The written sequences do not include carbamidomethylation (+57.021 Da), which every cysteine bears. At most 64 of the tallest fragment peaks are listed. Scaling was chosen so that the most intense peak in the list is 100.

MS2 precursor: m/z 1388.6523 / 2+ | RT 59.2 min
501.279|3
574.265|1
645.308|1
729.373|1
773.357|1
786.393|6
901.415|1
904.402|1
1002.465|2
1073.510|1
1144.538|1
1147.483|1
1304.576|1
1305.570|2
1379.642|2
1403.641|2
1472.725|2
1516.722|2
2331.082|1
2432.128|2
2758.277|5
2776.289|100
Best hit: NMVTGAAQMDGAILVCAATDGPMPQTR
Estimated probability: 99%
Alternatives: none close
Precursor mass error: +3.2 ppm | Bond coverage: 17 of 26 | Protein's organism: Chryseobacterium nematophagum | Precursor neutral mass: 2775.290 Da
Annotation:
y(4): 501.279
y(6) +PM: 729.373
y(7) +G: 786.393
y(8) +D: 901.415
y(9) +T: 1002.465
y(10) +A: 1073.510
y(11) +A: 1144.538
y(12) +C: 1304.576
y(13) +V: 1403.641
y(14) +L: 1516.722
y(23): 2331.082
y(24) +T: 2432.128
b(6): 574.265
b(7) +A: 645.308
b(8) +Q: 773.357
b(9) +M: 904.402
b(12) +DGA: 1147.483
b(15) +ILV: 1472.725
p-H2O++: 1379.642
p: 2776.289
y(12) isotope: 1305.570

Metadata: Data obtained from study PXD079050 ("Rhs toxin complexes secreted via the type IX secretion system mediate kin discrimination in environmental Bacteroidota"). Species sampled: Chryseobacterium nematophagum. Conditions of this sample: material: culture supernatant (secreted proteins); time: overnight culture; extract: TCA precipitation. Cleavage enzyme: trypsin. Instrument: timsTOF HT.